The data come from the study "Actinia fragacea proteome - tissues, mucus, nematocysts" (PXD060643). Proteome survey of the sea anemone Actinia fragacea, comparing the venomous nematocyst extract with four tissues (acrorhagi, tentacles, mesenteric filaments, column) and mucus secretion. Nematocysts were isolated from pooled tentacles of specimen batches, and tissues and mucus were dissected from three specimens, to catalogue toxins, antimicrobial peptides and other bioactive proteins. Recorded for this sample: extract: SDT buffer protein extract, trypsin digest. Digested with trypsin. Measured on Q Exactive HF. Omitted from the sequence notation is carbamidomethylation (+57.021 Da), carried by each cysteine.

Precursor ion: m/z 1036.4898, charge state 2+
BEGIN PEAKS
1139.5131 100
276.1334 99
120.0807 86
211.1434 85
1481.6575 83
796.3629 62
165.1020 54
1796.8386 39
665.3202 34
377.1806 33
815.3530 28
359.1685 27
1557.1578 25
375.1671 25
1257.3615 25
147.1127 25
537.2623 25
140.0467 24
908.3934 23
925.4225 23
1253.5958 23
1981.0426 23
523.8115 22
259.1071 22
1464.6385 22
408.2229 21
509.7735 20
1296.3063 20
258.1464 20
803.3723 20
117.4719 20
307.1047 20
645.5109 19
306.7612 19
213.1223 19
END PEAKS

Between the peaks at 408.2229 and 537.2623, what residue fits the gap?
Subtraction gives 129.0394, which matches the residue mass of glutamate (E) (129.0426).

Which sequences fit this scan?
FQTTINDISQQMQENFK
Conf.: 99%

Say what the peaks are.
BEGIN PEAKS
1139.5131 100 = y9
276.1334 99 = b2
120.0807 86 = imm. F
211.1434 85 = unassigned
1481.6575 83 = y12
796.3629 62 = y6
165.1020 54 = unassigned
1796.8386 39 = y15
665.3202 34 = y5
377.1806 33 = b3
815.3530 28 = unassigned
359.1685 27 = b3-H2O
1557.1578 25 = unassigned
375.1671 25 = unassigned
1257.3615 25 = unassigned
147.1127 25 = y1
537.2623 25 = y4
140.0467 24 = unassigned
908.3934 23 = unassigned
925.4225 23 = unassigned
1253.5958 23 = unassigned
1981.0426 23 = unassigned
523.8115 22 = unassigned
259.1071 22 = b2-NH3
1464.6385 22 = y12-NH3
408.2229 21 = y3
509.7735 20 = unassigned
1296.3063 20 = unassigned
258.1464 20 = unassigned
803.3723 20 = unassigned
117.4719 20 = unassigned
307.1047 20 = unassigned
645.5109 19 = unassigned
306.7612 19 = unassigned
213.1223 19 = unassigned
END PEAKS

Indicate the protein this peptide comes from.
Alpha-taxilin-like (LOC116286953, A0A6P8GYW7, Actinia tenebrosa), residues 170 to 186.